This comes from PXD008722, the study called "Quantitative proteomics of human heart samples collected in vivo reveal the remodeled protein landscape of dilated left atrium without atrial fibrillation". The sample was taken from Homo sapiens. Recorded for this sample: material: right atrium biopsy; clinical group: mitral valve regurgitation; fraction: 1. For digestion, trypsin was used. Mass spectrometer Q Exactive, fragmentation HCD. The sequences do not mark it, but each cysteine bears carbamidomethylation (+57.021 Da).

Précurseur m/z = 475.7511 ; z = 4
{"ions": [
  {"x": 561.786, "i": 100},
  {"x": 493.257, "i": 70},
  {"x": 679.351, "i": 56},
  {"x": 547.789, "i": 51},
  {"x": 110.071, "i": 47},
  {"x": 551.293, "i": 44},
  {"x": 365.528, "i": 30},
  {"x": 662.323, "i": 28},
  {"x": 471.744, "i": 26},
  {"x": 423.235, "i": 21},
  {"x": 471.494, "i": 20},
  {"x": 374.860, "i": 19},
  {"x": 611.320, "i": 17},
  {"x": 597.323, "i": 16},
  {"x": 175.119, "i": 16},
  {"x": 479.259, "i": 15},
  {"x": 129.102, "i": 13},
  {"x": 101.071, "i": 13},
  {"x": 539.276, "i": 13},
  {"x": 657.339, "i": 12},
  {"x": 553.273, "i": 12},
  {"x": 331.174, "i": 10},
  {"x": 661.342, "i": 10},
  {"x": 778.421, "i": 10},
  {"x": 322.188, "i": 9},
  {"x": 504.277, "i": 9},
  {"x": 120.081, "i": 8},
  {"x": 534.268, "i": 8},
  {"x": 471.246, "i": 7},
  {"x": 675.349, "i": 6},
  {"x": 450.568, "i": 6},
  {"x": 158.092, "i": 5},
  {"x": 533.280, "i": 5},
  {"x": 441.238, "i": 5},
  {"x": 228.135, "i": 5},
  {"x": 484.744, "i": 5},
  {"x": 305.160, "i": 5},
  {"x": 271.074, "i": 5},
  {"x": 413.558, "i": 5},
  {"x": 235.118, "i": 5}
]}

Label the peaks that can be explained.
101.071 imm. Q
110.071 imm. H
120.081 imm. F
158.092 y1-NH3
175.119 y1
228.135 internal VQ
235.118 internal HP
305.160 y2-NH3
322.188 y2
331.174 y5-H2O++
374.860 b9+++
423.235 y3
450.568 b11+++
471.246 prec-H2O++++
471.494 prec-NH3++++
471.744 prec-NH3++++ M+1
484.744 b8-NH3++
493.257 b8++
504.277 b4-NH3
533.280 y4-H2O
534.268 y4-NH3
551.293 y4
553.273 b9-NH3++
561.786 b9++
611.320 b10++
661.342 y5-H2O
662.323 y5-NH3
675.349 b11++
679.351 y5
778.421 y6

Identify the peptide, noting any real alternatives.
ARRHPHTEHVQQTFR (prob. 99%)

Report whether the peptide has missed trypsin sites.
n = 2; after R2 and R3.

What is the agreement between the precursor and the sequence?
That is an error of +1.5 ppm, since the calculated m/z is 475.7504.